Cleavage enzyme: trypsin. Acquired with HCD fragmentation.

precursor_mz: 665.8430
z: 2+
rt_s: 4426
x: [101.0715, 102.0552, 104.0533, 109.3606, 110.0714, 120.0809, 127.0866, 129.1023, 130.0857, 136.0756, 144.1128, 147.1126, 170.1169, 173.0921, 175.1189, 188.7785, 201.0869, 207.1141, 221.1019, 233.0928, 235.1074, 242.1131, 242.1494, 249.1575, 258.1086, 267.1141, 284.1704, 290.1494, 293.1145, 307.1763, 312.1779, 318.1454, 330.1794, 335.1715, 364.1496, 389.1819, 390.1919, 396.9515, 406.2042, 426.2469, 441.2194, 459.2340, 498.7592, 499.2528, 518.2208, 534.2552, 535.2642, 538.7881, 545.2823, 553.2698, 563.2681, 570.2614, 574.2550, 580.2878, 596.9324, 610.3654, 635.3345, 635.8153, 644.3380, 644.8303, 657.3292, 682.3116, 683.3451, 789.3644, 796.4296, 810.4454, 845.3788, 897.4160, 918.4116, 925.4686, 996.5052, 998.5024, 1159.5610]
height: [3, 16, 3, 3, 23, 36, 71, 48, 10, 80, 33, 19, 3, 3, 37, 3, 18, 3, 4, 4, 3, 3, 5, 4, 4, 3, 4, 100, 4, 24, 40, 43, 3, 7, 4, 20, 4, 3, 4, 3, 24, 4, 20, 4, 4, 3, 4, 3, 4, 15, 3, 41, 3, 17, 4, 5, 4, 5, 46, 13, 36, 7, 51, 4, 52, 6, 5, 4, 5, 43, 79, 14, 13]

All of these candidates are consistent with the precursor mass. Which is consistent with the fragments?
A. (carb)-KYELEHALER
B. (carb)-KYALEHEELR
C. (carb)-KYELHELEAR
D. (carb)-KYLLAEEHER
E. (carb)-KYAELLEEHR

E - (carb)-KYAELLEEHR. Matched b and y ions stand at 6 for A, 9 for B, 6 for C, 8 for D and 13 for E.

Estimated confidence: secure, 99%
Peak annotations: 136.0756: imm. Y, 996.5052: y8, 796.4296: y6, 683.3451: y5, 925.4686: y7, 318.1454: b2-NH3, 570.2614: y4, 312.1779: y2, 175.1189: y1, 657.3292: parent-NH3++, 144.1128: a1, 441.2194: y3, 307.1763: a2, 110.0714: imm. H, 389.1819: b3-NH3, 498.7592: y8++, 201.0869: int(AE), 580.2878: y9++, 102.0552: imm. E, 1159.5610: y9, 335.1715: b2, 518.2208: b4-NH3, 406.2042: b3, 364.1496: int(YAE), 235.1074: int(YA), 207.1141: int(YA-CO), 173.0921: int(AE-CO)